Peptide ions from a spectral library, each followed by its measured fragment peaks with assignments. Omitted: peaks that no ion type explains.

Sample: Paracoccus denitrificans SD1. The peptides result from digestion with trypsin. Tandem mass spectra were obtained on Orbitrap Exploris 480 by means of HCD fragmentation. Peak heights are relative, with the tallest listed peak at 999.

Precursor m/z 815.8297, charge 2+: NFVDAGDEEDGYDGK
234.124 999 (a2)
262.118 574 (b2)
1270.472 528 (y12)
361.186 346 (b3)
1369.539 331 (y13)
1084.407 320 (y10)
1155.441 260 (y11)
120.081 231 (imm. F)
539.246 206 (y5)
912.360 136 (y8)
654.272 135 (y6)
319.161 121 (y3)
204.134 82 (y2)
783.322 79 (y7)
1027.385 75 (y9)
476.214 68 (b4)
344.160 63 (b3-NH3)
1252.457 62 (y12-H2O)
129.102 30 (y1-H2O)
215.102 26 (internal-VD)
343.176 23 (b3-H2O)
547.255 23 (b5)
459.190 22 (b4-NH3)
482.225 22 (y4)
245.093 22 (b2-NH3)
147.113 16 (y1)
P(correct): 0.99